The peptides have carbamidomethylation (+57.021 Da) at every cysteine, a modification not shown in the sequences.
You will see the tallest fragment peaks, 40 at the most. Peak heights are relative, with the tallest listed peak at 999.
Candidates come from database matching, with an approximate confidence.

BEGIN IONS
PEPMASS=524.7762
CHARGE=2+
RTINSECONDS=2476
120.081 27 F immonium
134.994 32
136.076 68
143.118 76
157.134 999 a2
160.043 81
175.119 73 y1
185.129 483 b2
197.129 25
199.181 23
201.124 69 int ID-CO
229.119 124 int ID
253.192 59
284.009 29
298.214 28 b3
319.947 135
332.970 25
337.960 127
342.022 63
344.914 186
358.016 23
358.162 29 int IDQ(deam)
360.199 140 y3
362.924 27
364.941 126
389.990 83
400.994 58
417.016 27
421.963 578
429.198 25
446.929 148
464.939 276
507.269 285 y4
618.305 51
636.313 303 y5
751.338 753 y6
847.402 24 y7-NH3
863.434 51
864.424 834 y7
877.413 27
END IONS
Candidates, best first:
1. AIIDQ(deam)FGQR - confident, 99%
Precursor error: +2.8 ppm; Bonds covered: 6 of 8; Protein match: Rab proteins geranylgeranyltransferase component A 1 (CHM, P24386); Protein positions: 418-426; Taxon: Homo sapiens; Neutral mass: 1047.538 Da; Order taken from the database: A1-I2, G7-Q8

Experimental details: Sampled organism(s): Homo sapiens. Proteins were subjected to digestion with trypsin. The fragments were produced by HCD.